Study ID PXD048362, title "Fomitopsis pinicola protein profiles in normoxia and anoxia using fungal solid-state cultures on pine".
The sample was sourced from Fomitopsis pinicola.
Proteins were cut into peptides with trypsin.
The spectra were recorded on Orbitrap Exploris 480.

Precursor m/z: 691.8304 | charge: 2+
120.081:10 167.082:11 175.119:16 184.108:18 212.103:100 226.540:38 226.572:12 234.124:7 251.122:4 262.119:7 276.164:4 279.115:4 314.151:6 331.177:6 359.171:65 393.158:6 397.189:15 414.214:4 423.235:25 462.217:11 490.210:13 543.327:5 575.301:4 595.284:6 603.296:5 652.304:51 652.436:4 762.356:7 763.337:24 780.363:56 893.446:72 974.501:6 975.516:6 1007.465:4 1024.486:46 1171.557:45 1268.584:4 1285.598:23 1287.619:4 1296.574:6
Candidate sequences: {"PNFMLQGGDFTR": "confident"}
Formula: C61H91N17O18S
Mass error: +1.0 ppm
Matched intensity: 84%
Observed mass: 1381.646 Da
Explained peaks: {"175.119": "y1", "276.164": "y2", "423.235": "y3", "595.284": "y5", "652.304": "y6", "780.363": "y7", "893.446": "y8", "1024.486": "y9", "1171.557": "y10", "1285.598": "y11", "212.103": "b2", "359.171": "b3", "490.210": "b4", "603.296": "b5", "762.356": "y7-H2O", "763.337": "y7-NH3", "1007.465": "y9-NH3", "184.108": "a2", "331.177": "a3", "462.217": "a4", "575.301": "a5", "234.124": "internal NF-CO", "251.122": "internal FM-CO", "262.119": "internal NF", "279.115": "internal FM", "393.158": "internal NFM", "120.081": "imm F"}